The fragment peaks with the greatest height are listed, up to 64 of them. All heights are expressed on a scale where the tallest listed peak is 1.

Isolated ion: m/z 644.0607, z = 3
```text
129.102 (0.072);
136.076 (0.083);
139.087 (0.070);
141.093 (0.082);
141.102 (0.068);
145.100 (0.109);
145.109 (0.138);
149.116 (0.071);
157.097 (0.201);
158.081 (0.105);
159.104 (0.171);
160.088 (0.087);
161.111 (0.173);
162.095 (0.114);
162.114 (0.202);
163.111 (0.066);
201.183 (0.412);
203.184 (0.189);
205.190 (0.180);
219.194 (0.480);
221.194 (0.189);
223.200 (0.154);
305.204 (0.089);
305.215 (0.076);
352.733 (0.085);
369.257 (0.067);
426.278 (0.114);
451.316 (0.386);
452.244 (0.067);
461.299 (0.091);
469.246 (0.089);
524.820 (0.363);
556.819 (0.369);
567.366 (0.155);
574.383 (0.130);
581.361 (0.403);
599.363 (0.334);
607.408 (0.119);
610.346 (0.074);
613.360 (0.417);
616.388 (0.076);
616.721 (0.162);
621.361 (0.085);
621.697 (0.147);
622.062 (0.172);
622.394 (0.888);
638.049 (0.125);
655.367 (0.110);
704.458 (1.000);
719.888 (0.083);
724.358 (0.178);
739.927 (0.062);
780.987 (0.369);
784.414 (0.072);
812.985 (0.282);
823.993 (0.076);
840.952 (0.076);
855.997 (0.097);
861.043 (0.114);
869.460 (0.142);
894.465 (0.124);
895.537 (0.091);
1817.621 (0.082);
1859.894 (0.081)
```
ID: unidentified

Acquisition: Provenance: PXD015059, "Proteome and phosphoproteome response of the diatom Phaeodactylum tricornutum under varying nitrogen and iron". The sample was prepared from Phaeodactylum tricornutum. Conditions of this sample: material: cells; fraction: fraction 1. Analysis was carried out on LTQ Orbitrap Velos.